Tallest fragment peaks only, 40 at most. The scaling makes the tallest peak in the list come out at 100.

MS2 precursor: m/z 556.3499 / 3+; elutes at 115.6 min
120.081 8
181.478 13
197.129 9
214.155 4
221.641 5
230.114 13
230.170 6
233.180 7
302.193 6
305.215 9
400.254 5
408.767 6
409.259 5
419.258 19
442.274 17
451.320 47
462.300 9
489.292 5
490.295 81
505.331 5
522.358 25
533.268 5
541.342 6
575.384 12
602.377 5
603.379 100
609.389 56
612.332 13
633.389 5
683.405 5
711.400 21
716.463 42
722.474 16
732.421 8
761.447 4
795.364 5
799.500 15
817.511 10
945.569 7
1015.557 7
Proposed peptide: (+304.21)-NALLTQISAK(+304.21) - 0.99
Mods: a TMTpro tag on the N-terminus and a TMTpro tag on K10 | Elemental formula: C62[13C]14H133N15[15N]4O21 | Calculated mass: 1666.0275 Da | Share of listed intensity explained: 72% | Cleavages seen: 9 of 9 | Precursor neutral mass: 1666.028 Da
Fragment assignments: 230.114 = int(TQ), 305.215 = tag ion, 419.258 = b1, 451.320 = y1, 462.300 = a2, 490.295 = b2, 505.331 = y2-NH3, 522.358 = y2, 575.384 = a3, 603.379 = b3, 609.389 = y3, 716.463 = b4, 722.474 = y4, 799.500 = b5-H2O, 817.511 = b5, 945.569 = b6

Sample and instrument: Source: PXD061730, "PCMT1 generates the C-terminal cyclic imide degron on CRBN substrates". The study's record names Homo sapiens and Mus musculus. Sample conditions: run type: fraction series; material: hippocampus; tmt channels: wild type and Crbn knockout mice (4 each); fraction: 7. enzyme=trypsin. The fragmentation method was HCD, and the measurements were made on Orbitrap Eclipse.